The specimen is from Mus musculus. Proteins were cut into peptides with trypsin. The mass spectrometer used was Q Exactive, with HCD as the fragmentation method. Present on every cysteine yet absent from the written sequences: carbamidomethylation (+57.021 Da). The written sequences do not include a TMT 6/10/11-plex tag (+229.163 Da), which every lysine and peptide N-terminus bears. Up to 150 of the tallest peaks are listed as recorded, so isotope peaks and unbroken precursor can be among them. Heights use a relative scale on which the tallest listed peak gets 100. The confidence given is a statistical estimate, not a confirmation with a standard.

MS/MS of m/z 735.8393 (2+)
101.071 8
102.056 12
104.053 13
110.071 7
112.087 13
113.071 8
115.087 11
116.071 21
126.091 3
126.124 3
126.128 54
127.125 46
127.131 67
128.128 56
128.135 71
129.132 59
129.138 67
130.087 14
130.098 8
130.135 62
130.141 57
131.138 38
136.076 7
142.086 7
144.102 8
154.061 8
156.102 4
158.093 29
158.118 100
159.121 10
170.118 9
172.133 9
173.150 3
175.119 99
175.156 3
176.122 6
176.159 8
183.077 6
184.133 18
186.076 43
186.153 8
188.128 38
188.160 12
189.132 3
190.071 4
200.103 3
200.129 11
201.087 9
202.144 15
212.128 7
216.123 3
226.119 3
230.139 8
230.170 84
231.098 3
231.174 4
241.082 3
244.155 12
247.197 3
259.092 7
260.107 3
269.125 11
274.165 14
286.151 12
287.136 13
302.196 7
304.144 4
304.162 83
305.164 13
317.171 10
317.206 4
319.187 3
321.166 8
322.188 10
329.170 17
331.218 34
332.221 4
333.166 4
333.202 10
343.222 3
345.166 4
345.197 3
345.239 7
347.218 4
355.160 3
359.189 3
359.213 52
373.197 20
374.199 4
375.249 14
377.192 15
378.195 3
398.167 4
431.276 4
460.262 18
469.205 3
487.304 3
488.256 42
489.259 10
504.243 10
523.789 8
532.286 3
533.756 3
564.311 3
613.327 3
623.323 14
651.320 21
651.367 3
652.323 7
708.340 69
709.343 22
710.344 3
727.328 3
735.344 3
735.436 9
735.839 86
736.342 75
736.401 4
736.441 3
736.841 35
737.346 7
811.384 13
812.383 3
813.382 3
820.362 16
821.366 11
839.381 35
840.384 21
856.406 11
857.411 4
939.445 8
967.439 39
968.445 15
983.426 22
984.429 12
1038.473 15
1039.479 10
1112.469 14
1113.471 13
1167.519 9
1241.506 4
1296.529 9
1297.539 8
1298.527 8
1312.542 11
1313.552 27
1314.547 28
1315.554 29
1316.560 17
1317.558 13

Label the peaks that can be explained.
175.119 (y1), 735.839 (precursor²⁺), 230.170 (intact tag), 304.162 (y2), 736.342 (precursor²⁺ 13C), 128.135 (reporter), 708.340 (b4), 129.138 (reporter), 127.131 (reporter), 130.135 (reporter), 129.132 (reporter), 130.141 (reporter), 128.128 (reporter), 126.128 (reporter), 359.213 (b1), 127.125 (reporter), 488.256 (b2), 967.439 (b6), 131.138 (reporter), 839.381 (b5), 736.841 (precursor²⁺ 13C2), 331.218 (a1), 158.093 (y1-NH3), 983.426 (y8), 709.343 (b4 13C), 840.384 (b5 13C), 651.320 (b3), 460.262 (a2), 820.362 (y7), 1038.473 (b7), 968.445 (b6 13C), 623.323 (a3), 1112.469 (y9), 305.164 (y2 13C), 112.087 (immonium R-NH3), 287.136 (y2-NH3), 1113.471 (y9 13C), 811.384 (a5), 104.053 (immonium M), 102.056 (immonium E), 286.151 (y2-H2O), 984.429 (y8 13C), 821.366 (y7 13C), 489.259 (b2 13C), 1039.479 (b7 13C), 504.243 (y4), 201.087 (internal AE), 1167.519 (b8), 939.445 (a6), 101.071 (immonium Q), 136.076 (immonium Y), 652.323 (b3 13C), 259.092 (internal EE), 737.346 (precursor²⁺ 13C3), 176.122 (y1 13C), 183.077 (internal AE-H2O), 231.174 (intact tag 13C), 332.221 (a1 13C), 260.107 (internal MQ), 727.328 (precursor-NH3²⁺), 126.124 (reporter), 241.082 (internal EE-H2O), 710.344 (b4 13C2), 812.383 (a5 13C), 200.103 (internal QA), 231.098 (internal EE-CO)

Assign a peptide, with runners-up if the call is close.
EEYGMQAEER
Confidence: 99%